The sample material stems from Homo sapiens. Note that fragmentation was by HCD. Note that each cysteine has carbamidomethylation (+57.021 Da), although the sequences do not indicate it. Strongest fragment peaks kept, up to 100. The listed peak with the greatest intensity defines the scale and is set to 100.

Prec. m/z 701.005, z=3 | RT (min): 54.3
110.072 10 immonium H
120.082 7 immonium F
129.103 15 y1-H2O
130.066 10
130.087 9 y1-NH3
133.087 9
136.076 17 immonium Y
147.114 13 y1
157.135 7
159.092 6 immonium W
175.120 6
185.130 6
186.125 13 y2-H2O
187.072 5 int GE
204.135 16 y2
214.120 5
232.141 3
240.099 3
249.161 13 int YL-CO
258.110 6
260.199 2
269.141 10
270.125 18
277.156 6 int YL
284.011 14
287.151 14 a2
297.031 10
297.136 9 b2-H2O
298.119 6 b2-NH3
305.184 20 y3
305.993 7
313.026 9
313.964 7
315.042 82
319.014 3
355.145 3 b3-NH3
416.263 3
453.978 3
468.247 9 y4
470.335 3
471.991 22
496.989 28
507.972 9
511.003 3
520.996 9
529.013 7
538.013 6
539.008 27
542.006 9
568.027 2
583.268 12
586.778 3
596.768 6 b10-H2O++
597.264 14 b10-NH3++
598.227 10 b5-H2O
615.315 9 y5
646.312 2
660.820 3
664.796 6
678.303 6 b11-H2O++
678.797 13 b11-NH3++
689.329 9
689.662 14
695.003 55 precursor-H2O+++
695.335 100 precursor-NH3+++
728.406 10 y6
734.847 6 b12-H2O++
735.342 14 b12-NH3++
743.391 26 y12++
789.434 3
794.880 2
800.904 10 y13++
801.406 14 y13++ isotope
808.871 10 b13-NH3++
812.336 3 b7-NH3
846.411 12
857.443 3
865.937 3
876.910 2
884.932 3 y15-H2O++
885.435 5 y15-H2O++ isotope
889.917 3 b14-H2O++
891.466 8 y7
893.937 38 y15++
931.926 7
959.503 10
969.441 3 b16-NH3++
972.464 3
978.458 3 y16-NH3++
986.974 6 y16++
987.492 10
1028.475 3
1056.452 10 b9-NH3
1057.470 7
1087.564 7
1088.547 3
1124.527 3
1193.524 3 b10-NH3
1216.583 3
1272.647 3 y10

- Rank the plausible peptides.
  QWGEDGRPFHYLFYTGK (confidence 99%)

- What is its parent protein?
  Small ribosomal subunit protein uS9m (MRPS9, P82933), residues 139 to 155.

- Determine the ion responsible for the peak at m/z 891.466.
  Assignment for m/z 891.466: y7, i.e. the last 7 residues (YLFYTGK), charge 1+.

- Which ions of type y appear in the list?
  y1, y2, y3, y4, y5, y6, y7, y10, y12, y13, y15 and y16.

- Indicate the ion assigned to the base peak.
  That's precursor-NH3+++ at m/z 695.335, in other words the whole peptide after loss of ammonia.